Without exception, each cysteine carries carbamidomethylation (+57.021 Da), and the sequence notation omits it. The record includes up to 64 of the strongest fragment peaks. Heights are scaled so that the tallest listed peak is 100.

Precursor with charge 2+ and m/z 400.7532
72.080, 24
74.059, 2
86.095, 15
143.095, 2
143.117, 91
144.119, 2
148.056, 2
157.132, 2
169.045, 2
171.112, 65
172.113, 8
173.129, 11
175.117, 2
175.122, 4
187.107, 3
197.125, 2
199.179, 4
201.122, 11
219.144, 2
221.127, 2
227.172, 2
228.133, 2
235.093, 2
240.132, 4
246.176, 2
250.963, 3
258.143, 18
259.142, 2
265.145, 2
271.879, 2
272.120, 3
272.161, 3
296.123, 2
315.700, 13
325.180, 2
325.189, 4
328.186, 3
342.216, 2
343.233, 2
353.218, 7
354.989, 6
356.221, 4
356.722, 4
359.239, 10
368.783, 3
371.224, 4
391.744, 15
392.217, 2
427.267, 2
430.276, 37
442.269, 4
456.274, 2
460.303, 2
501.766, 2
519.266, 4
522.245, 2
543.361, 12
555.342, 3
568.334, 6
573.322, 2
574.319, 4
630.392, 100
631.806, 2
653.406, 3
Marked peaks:
ion	m/z
y1	175.12
y3	359.24
y4	430.28
y5	543.36
y6	630.39
y6^2	315.70
b2	171.11
b3	258.14
b4	371.22
b5	442.27
b6	555.34
y3-NH3	342.22
y7-NH3^2	356.72
b3-H2O	240.13
b4-H2O	353.22
a2	143.12
a4	343.23
p-H2O^2	391.74
SL-CO internal	173.13
VS internal	187.11
SL internal	201.12
SLA internal	272.16
V immonium	72.08
L/I immonium	86.10
a2 M+1	144.12
Potential peptides:
* AVSLAIAR (firm)
Molecular formula: C35H65N11O10
Error: +0.3 ppm
Bond coverage: 6 of 7
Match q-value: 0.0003
Source protein: Proteasome subunit beta (L484_019878, W9S9W3)
Position in protein: 182-189
Measured neutral mass: 799.492 Da
Stretches of unproven order: A1-V2

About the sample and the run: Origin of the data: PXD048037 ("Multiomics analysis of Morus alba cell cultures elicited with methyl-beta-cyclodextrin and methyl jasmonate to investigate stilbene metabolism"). The sample originates from Morus alba. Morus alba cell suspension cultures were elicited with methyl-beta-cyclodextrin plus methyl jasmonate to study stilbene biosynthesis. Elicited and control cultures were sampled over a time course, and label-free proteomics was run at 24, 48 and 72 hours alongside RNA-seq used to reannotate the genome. The sample: material: suspension culture cells; extract: total protein, phenol extraction, tryptic digest. Peptides were produced with trypsin as the protease. Fragmentation was carried out by CID, with 6550 iFunnel Q-TOF LC/MS as the instrument.